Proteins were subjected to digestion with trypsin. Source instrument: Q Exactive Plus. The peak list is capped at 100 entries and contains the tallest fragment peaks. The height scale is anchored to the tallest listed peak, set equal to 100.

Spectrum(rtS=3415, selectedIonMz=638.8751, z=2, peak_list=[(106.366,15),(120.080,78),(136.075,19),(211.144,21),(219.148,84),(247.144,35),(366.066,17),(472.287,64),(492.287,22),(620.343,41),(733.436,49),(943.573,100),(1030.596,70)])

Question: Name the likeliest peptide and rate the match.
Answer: VFSPLLQGLFR
Confidence: confident
Runners-up: -

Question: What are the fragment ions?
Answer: imm. F 120.08 | internal PL 211.14 | a2+ 219.15 | b2+ 247.14 | y8++ 472.29 | y4+ 492.29 | y5+ 620.34 | y6+ 733.44 | y8+ 943.57 | y9+ 1030.60

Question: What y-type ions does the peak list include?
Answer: y4, y5, y6, y8 and y9.

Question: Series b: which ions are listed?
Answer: b2.

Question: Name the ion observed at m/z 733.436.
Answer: You are looking at y6+ at m/z 733.436, which corresponds to the last 6 residues (LQGLFR), charge 1+.

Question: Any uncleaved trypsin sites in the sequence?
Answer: Missed sites: 0.